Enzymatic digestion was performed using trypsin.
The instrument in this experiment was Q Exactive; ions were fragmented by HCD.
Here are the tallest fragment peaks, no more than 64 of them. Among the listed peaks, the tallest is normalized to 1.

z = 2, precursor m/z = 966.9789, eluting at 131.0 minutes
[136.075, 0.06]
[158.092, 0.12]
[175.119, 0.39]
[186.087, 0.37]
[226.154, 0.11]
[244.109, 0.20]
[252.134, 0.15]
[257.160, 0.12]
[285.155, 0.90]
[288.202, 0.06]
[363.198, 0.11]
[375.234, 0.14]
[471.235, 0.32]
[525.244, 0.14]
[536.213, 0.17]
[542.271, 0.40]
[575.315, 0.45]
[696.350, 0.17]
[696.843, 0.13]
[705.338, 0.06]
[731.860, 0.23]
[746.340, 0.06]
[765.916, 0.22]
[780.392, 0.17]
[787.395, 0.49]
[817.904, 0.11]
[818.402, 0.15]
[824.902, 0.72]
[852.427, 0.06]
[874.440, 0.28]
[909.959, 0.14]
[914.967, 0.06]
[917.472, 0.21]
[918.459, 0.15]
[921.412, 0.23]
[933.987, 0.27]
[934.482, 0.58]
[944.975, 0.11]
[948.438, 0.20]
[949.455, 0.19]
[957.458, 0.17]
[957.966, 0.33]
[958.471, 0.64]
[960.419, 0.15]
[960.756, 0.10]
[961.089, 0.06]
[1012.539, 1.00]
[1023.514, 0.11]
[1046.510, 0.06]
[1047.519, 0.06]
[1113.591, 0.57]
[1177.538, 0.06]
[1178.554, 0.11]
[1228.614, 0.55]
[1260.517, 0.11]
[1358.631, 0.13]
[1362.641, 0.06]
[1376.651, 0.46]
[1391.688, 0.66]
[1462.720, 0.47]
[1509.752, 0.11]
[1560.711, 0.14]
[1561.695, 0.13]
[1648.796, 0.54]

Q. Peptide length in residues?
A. Its length is 17 residues.

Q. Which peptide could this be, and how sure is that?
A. NAVWAYDTPKPDAESIR, very strong

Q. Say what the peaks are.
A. imm(Y) 136.075 | a2 158.092 | y1 175.119 | b2 186.087 | internal PK 226.154 | a3 257.160 | b3 285.155 | y2 288.202 | y3 375.234 | b4 471.235 | b5-NH3 525.244 | internal WAYD 536.213 | b5 542.271 | y5 575.315 | y12++ 696.350 | b6 705.338 | y13++ 731.860 | y7 787.395 | y14++ 824.902 | y15++ 874.440 | y16++ 909.959 | b8 921.412 | parent-H2O++ 957.966 | parent-NH3++ 958.471 | y9 1012.539 | y10 1113.591 | y11 1228.614 | b12 1358.631 | y12 1391.688 | y13 1462.720 | y14 1648.796